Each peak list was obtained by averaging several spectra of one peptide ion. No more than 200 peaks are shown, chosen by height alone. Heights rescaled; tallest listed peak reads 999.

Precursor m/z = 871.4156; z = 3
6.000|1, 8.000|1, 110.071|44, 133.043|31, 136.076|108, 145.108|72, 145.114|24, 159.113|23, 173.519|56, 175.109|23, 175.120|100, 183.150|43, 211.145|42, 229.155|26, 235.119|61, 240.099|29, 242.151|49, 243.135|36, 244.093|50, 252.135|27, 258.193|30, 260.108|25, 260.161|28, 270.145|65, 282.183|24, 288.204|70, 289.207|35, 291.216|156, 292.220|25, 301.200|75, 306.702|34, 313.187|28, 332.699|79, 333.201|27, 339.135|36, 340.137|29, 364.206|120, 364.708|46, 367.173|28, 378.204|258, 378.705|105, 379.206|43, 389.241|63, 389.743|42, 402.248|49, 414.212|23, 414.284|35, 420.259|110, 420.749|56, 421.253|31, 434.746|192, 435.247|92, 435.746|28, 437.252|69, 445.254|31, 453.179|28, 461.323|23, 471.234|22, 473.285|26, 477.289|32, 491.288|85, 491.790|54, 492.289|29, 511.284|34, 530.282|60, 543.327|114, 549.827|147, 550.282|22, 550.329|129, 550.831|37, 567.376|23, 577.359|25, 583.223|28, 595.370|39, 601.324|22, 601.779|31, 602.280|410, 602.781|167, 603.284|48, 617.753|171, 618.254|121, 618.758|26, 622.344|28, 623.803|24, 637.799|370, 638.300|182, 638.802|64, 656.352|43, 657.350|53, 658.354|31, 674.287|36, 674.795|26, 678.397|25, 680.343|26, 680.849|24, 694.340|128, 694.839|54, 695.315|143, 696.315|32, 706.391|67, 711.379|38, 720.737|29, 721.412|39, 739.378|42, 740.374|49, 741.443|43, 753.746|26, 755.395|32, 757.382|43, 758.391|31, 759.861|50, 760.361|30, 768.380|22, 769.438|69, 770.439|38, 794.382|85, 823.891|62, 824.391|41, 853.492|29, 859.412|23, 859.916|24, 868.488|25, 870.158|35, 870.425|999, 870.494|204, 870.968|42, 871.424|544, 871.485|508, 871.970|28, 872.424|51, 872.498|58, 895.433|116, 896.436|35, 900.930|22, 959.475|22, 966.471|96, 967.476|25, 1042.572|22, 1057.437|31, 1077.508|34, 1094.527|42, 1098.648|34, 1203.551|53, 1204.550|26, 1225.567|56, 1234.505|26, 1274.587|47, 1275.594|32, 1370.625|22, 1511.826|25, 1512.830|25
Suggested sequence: (+144.10)-NRDAPEGGFDAIMQATVC(+57.02)DEK(+144.10) - confident
PTMs: an iTRAQ 4-plex tag on the N-terminus, carbamidomethylation on C18 and an iTRAQ 4-plex tag on K21; Cleavages seen: 14 of 20
Peak identities: imm C(cam) = 133.043 | tag ion = 145.108 | internal EGG = 244.093 | y1 = 291.216 | y1 M+1 = 292.220 | y2-H2O = 402.248 | b6 2+ = 414.212 | y2 = 420.259 | b8 2+ = 471.234 | b3 = 530.282 | b4 = 601.324 | b10 2+ = 602.280 | b10 2+ M+1 = 602.781 | b10 2+ M+2 = 603.284 | b11 2+ = 637.799 | b11 2+ M+1 = 638.300 | b11 2+ M+2 = 638.802 | b12 2+ = 694.340 | b12 2+ M+1 = 694.839 | y4 = 695.315 | y4 M+1 = 696.315 | b13 2+ = 759.861 | b13 2+ M+1 = 760.361 | y5 = 794.382 | b14 2+ = 823.891 | b14 2+ M+1 = 824.391 | b15 2+ = 859.412 | b15 2+ M+1 = 859.916 | precursor 3+ = 871.424 | y6 = 895.433 | y6 M+1 = 896.436 | b16-H2O 2+ = 900.930 | b17 2+ = 959.475 | y7 = 966.471 | y7 M+1 = 967.476 | y8-NH3 = 1077.508 | y8 = 1094.527 | b10 = 1203.551 | b10 M+1 = 1204.550 | y9 = 1225.567 | b11 = 1274.587 | b11 M+1 = 1275.594

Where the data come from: The sample was sourced from Plasmodium falciparum. Fragmentation was done with HCD.